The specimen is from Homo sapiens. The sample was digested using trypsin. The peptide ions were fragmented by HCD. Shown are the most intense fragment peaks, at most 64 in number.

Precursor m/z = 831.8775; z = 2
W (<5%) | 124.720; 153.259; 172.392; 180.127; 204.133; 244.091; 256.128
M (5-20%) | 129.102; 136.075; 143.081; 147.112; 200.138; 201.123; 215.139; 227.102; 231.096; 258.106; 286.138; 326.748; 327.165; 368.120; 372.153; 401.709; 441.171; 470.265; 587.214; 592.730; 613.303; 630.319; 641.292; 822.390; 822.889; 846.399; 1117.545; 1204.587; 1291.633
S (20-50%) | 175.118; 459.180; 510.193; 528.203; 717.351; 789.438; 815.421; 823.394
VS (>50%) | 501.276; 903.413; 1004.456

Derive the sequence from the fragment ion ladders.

Precursor: m/z 831.8775; charge: 2+; neutral mass: 1661.740 Da.

Stepping through the y ions from the C-terminus, beginning from water plus a proton (19.018):
y1 175.118: +156.100 = R
y? 501.276: +326.158 = an open gap
y? 630.319: +129.043 = E
y? 717.351: +87.032 = S
y? 846.399: +129.048 = E
y? 903.413: +57.014 = G
y? 1004.456: +101.043 = T
y? 1117.545: +113.089 = L/I
y? 1204.587: +87.042 = S
y? 1291.633: +87.046 = S
Whole peptide (MH+) minus the last y ion: 371.11 = an open gap

The b-ion series, read from the N-terminus, with a start of 1.007 (one proton):
b? 143.081: +142.074 = a gap consistent with A + A
b? 258.106: +115.025 = D
b? 372.153: +114.047 = N
b? 459.180: +87.027 = S

The steps fix (142.074 Da)DNSSLTGESE(326.158 Da)R, where a mass stands for residues that they leave open. Read L as L or I.

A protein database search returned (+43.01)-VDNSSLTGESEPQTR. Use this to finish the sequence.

142.074 = (+43.01)-V (calculated 142.074)
326.158 = PQT (calculated 326.159)
The whole peptide comes to 1661.749 Da, against 1661.740 measured.

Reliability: confident, 99%
Assigned peaks:
m/z 143.081: b1+
m/z 175.118: y1+
m/z 201.123: int(SL)
m/z 215.139: int(LT)
m/z 227.102: int(EP)
m/z 258.106: b2+
m/z 327.165: int(PQT)
m/z 372.153: b3+
m/z 441.171: b4-H2O+
m/z 459.180: b4+
m/z 501.276: y4+
m/z 528.203: b5-H2O+
m/z 613.303: y5-NH3+
m/z 630.319: y5+
m/z 641.292: b6-H2O+
m/z 717.351: y6+
m/z 822.889: prec-H2O++
m/z 823.394: prec-H2O++ iso1
m/z 846.399: y7+
m/z 903.413: y8+
m/z 1004.456: y9+
m/z 1117.545: y10+
m/z 1204.587: y11+
m/z 1291.633: y12+